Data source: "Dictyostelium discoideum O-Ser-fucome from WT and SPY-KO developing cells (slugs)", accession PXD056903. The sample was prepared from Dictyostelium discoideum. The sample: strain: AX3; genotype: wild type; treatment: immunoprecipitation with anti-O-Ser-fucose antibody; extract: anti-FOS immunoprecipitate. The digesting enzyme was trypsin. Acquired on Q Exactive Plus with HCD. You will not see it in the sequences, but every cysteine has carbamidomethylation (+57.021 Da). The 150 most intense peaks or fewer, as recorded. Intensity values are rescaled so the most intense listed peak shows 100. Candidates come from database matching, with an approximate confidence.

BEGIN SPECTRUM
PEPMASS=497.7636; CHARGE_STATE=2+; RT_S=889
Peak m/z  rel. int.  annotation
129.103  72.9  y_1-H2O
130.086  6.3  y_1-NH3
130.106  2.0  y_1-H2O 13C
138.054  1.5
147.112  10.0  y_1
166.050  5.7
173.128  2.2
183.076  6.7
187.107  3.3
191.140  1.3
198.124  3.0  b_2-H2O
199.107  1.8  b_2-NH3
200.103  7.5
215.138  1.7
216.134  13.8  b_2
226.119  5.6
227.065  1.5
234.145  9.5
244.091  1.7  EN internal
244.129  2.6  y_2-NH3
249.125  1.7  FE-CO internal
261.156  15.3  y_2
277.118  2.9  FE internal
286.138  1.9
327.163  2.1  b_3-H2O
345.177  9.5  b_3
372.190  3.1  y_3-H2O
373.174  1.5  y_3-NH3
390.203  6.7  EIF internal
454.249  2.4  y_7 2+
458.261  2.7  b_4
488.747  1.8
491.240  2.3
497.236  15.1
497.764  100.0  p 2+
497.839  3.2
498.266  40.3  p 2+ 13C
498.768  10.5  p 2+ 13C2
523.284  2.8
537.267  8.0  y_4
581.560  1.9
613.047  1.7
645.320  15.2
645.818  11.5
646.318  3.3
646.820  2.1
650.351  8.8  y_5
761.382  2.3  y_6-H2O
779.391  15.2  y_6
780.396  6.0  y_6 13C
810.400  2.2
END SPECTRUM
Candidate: SKEIFENK (secure, 99%)
Modified residues: none
Theoretical neutral mass: 993.5131 Da
Mass error: -0.5 ppm
Bonds covered: 6 of 7
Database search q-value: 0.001
Protein match: FNIP repeat-containing protein (DDB_G0283195, Q1ZXF9)